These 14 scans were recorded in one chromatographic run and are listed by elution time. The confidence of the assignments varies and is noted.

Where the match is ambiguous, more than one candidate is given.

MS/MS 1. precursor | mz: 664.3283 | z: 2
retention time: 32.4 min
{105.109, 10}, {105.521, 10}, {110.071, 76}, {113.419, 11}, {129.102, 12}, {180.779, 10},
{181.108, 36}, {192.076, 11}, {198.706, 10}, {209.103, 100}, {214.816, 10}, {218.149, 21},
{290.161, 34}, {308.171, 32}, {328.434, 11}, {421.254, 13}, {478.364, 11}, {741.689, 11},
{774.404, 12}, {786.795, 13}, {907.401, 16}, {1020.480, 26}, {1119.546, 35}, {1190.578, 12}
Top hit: HAVITDQETN[Deamidated]AK
Chance of being right: 0.70
Could also be: HAVITDQ[Deamidated]ETNAK (prob. 0.15)
Positional isomers that this scan does not fully resolve.
Precursor neutral mass: 1326.642 Da
Explained peaks (best match): y2 218.15, y8 907.40, y9 1020.48, y10 1119.55, y11 1190.58, b2 209.10, b3 308.17, b4 421.25, y1-H2O 129.10, b3-H2O 290.16, a2 181.11, imm H 110.07

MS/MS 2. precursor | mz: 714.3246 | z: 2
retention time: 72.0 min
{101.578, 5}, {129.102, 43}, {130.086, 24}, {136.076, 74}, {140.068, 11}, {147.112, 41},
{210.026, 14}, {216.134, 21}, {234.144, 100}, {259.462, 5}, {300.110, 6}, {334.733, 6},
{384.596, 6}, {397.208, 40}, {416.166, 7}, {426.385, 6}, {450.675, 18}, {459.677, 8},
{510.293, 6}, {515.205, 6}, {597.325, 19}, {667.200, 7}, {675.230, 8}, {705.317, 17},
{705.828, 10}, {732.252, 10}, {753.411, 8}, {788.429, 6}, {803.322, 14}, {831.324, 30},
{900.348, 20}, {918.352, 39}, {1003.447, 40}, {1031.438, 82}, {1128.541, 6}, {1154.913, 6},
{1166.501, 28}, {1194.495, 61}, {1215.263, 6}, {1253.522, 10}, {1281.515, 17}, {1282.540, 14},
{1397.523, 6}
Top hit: C[Pyro-carbamidomethyl]RGTGC[Carbamidomethyl]GVSLYSK
Chance of being right: 0.75
Precursor neutral mass: 1426.635 Da
Explained peaks: y1 147.11, y2 234.14, y3 397.21, y4 510.29, y5 597.33, y7 753.41, y11 1128.54, b2 300.11, b5 515.21, b6 675.23, b7 732.25, b8 831.32, b8++ 416.17, b9 918.35, b9++ 459.68, b10 1031.44, b11 1194.50, b12 1281.52, y1-H2O 129.10, y1-NH3 130.09, y2-H2O 216.13, b9-H2O 900.35, b9-H2O++ 450.68, a8 803.32, a10 1003.45, a11 1166.50, precursor-H2O++ 705.32, imm Y 136.08

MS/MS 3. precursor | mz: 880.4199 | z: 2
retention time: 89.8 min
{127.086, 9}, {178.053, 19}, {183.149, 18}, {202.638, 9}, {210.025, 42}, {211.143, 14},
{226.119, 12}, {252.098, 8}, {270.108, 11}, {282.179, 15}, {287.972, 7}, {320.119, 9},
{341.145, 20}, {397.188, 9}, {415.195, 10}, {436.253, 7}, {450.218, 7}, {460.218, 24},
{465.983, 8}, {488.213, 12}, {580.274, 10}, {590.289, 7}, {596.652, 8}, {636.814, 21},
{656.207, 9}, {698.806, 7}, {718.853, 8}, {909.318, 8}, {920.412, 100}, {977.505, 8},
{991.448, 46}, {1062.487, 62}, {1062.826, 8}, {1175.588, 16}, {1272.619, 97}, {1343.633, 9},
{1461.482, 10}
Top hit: FDGPAPIAAPQN[Deamidated]MNSTK
Chance of being right: 0.50
Could also be: FDGPAPIAAPQNMN[Deamidated]STK (prob. 0.35); FDGPAPIAAPQ[Deamidated]NMNSTK (prob. 0.05)
Positional isomers that this scan does not fully resolve.
Precursor neutral mass: 1758.825 Da
Explained peaks (best match): y5 580.27, y8 920.41, y9 991.45, y10 1062.49, y12 1272.62, y12++ 636.81, b3 320.12, b5 488.21, a5 460.22, internal PI-CO 183.15, internal PI 211.14, internal PQ 226.12, internal DGP 270.11, internal API 282.18, internal PQN[Deamidated] 341.15

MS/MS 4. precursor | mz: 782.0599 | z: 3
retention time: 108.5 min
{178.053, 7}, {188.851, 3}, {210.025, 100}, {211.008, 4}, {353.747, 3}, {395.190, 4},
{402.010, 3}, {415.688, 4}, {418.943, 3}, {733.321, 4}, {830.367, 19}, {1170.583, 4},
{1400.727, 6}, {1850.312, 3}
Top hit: SGGELFVRPTLDQIPPAEEC[Carbamidomethyl]K selected as M+1
Chance of being right: 0.60
Precursor neutral mass: 2343.158 Da (M+1 peak)
Explained peaks: y6 733.32, y7 830.37, y7++ 415.69, b13 1400.73, internal PPAE 395.19

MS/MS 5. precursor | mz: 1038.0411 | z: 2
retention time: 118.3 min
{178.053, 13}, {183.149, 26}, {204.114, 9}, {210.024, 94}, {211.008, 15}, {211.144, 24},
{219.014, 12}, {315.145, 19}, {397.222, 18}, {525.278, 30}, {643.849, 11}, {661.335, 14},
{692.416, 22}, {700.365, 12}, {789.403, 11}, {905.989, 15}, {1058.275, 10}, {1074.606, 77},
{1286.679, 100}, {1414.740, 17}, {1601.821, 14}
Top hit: YTPIWQPDPAVDHVAPLR
Chance of being right: 0.90
Molecular formula: C97H143N25O26
Precursor neutral mass: 2074.068 Da
Peptide ends: one end was not made by the enzyme
Explained peaks: y6 692.42, y10 1074.61, y12 1286.68, y12++ 643.85, y13 1414.74, y16++ 905.99, b5 661.34, b6 789.40, internal PI-CO 183.15, internal PI 211.14, internal WQ 315.15, internal PIW 397.22, internal PIWQ 525.28

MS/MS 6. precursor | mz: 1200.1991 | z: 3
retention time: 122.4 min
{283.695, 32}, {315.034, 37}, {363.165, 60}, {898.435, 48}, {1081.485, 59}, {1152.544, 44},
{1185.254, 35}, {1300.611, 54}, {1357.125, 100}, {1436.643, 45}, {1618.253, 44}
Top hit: AYQENYDPTTYSTKHTMEHFAYNWVQTDR selected as M+2
Chance of being right: 0.50
Could also be: AYQEN[Deamidated]YDPTTYSTKHTMEHFAYNWVQTDR selected as M+1 (prob. 0.05)
The extra dalton could be deamidation or an isotope peak.
Precursor neutral mass: 3597.575 Da (M+2 peak)
Explained peaks (best match): y8 1081.49, y9 1152.54, y11 1436.64, y22++ 1357.13, b3 363.17

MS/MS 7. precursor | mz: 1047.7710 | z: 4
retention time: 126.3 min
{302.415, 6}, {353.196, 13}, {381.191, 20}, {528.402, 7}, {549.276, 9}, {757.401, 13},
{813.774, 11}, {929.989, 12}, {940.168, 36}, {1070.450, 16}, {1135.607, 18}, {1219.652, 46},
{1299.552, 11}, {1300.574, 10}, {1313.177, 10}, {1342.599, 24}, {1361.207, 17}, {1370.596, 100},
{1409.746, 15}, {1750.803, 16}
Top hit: FSEARSNYDGTAAPPWPAPGEKPTYPSALSEFPLQRPR
Chance of being right: 0.60
Precursor neutral mass: 4187.055 Da
Explained peaks: y16++ 929.99, y20++ 1135.61, y20+++ 757.40, y22++ 1219.65, y24++ 1361.21, y25++ 1409.75, y25+++ 940.17, b9 1070.45, b12 1299.55, b13 1370.60, b16 1750.80, a13 1342.60, internal PPW 381.19

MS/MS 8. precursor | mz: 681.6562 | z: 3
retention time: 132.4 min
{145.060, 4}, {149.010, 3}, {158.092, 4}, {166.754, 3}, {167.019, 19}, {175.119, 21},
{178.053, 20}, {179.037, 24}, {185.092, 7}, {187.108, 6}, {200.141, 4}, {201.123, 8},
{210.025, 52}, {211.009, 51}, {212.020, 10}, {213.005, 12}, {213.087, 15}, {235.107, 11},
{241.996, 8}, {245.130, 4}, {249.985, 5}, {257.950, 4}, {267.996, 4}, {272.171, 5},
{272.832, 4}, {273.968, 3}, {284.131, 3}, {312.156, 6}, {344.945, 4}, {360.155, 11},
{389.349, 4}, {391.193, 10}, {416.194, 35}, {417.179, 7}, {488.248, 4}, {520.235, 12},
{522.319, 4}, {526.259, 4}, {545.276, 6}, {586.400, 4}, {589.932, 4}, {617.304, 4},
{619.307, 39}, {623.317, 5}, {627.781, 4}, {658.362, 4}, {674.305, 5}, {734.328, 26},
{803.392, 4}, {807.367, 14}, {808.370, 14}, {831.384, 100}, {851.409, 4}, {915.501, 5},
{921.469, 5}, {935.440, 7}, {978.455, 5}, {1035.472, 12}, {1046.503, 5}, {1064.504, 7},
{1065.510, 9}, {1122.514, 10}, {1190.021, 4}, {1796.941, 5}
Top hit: DFKPFDGISGFPDVETDR selected as M+1
Chance of being right: 0.99
Molecular formula: C92H132N22O31
Precursor neutral mass: 2041.947 Da (M+1 peak)
Explained peaks: y1 175.12, y4 520.24, y5 619.31, y6 734.33, y7 831.38, y7++ 416.19, y8 978.46, y9 1035.47, y10 1122.51, b3 391.19, b4 488.25, b7 807.37, b10 1064.50, y1-NH3 158.09, b5-H2O 617.30, b10-H2O 1046.50, a2 235.11, internal SG 145.06, internal PD-CO 185.09, internal IS 201.12, internal PD 213.09, internal PF 245.13, internal PDV 312.16, internal PFD 360.16, internal PFDG 417.18, b7 13C 808.37, b10 13C 1065.51

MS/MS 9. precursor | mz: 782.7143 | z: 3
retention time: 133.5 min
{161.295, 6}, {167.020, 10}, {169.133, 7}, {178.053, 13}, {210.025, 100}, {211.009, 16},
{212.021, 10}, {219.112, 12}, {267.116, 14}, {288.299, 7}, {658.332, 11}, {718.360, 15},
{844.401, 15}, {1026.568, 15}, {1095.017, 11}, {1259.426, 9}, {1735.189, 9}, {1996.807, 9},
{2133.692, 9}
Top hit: RSWLDHDVARMEAAFQEQR selected as M+1
Chance of being right: 0.60
Precursor neutral mass: 2345.121 Da (M+1 peak)
Explained peaks: y12++ 718.36, y14++ 844.40, y18++ 1095.02, b5 658.33

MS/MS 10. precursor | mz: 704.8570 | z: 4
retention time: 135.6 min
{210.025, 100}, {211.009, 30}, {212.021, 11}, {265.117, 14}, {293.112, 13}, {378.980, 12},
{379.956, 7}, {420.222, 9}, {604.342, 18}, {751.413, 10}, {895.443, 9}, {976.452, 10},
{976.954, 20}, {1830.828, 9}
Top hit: YEINEDYKVRDELGPELFALWSK selected as M+2
Chance of being right: 0.60
Precursor neutral mass: 2815.399 Da (M+2 peak)
Explained peaks: y3 420.22, y5 604.34, y6 751.41, b2 293.11, a2 265.12

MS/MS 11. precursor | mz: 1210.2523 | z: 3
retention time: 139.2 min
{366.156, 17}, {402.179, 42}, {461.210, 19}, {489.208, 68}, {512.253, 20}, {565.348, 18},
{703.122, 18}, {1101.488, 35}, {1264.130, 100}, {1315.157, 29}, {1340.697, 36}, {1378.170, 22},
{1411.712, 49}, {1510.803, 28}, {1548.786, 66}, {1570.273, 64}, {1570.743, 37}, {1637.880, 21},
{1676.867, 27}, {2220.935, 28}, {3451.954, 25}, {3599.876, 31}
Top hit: YTHSPWDITPPEDEVALQHASEIFNAYVLER selected as M+1
Chance of being right: 0.60
Precursor neutral mass: 3627.735 Da (M+1 peak)
Explained peaks: y11 1340.70, y12 1411.71, y13 1548.79, y14 1676.87, y22++ 1264.13, y27++ 1570.27, b3 402.18, b4 489.21, b9 1101.49, internal PWDI 512.25

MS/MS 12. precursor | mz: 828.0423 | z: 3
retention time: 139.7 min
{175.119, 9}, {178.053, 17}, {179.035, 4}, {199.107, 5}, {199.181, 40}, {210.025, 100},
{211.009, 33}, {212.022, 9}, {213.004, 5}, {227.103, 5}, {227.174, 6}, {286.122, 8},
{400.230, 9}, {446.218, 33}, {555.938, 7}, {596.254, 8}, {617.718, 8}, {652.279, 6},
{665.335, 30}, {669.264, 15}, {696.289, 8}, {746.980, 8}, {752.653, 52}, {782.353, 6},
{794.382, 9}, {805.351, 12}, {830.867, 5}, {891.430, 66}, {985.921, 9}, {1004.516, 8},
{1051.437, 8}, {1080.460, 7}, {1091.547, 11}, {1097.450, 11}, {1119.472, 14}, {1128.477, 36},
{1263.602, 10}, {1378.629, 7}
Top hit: LLPGMFYMLDGDSIPEGFTANR with a calcium ion in place of two protons (+37.947 Da); the site is not settled
Chance of being right: 0.90
Precursor neutral mass: 2481.105 Da
Explained peaks: y1 175.12, y6 665.34, y7 794.38, y8 891.43, y8++ 446.22, y9 1004.52, y10 1091.55, y12 1263.60, y15++ 830.87, y17++ 985.92, y18++ 1051.44, y20++ 1128.48, y20+++ 752.65, b2 227.17, y20-H2O++ 1119.47, a2 199.18, internal PE-CO 199.11, internal PE 227.10, internal PGM 286.12, internal PGMFY 596.25

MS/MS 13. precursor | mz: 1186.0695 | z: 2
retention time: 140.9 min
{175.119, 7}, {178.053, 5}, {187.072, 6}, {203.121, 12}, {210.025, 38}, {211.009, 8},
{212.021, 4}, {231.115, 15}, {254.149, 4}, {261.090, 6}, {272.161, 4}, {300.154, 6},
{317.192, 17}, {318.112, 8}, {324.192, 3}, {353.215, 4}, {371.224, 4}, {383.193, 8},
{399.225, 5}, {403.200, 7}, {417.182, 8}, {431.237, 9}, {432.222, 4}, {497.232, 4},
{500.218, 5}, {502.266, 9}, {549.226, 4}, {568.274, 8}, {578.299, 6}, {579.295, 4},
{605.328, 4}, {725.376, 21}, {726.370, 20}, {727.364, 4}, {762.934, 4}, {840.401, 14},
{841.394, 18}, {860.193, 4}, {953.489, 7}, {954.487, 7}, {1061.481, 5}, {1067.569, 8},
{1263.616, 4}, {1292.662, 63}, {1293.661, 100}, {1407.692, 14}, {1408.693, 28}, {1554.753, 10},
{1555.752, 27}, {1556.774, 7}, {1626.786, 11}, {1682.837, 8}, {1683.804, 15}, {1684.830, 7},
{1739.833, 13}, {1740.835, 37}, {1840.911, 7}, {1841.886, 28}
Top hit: VMEGLTGGAFDPELIDFFN[Deamidated]AAR
Chance of being right: 0.90
Molecular formula: C107H159N25O34S
Precursor neutral mass: 2370.124 Da
Explained peaks: y1 175.12, y3 317.19, y4 432.22, y5 579.30, y6 726.37, y7 841.39, y8 954.49, y9 1067.57, y11 1293.66, y12 1408.69, y13 1555.75, y14 1626.79, y15 1683.80, y16 1740.84, y17 1841.89, b2 231.12, b4 417.18, a2 203.12, internal EG 187.07, internal ME 261.09, internal GLT 272.16, internal MEG 318.11

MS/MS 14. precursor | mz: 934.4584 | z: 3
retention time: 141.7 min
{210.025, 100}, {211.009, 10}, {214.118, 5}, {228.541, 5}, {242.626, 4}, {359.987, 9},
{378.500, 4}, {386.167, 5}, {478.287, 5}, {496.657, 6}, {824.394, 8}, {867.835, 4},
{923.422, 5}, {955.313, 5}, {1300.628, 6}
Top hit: NVGDPAEFSAQALSIFNTINNAYTGGK selected as M+2
Chance of being right: 0.50
Could also be: NVGDPAEFSAQALSIFN[Deamidated]TINNAYTGGK selected as M+1 (prob. 0.05)
The extra dalton could be deamidation or an isotope peak.
Precursor neutral mass: 2800.353 Da (M+2 peak)
Explained peaks (best match): y8 824.39, b2 214.12, b4 386.17, b13 1300.63

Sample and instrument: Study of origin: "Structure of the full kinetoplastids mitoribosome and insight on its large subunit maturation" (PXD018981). The study's record names Leishmania tarentolae and Trypanosoma cruzi cruzi. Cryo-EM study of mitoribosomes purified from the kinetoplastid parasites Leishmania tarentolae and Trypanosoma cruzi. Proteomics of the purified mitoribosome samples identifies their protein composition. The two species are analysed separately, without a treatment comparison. Digestion protease: trypsin. Instrument = Q Exactive.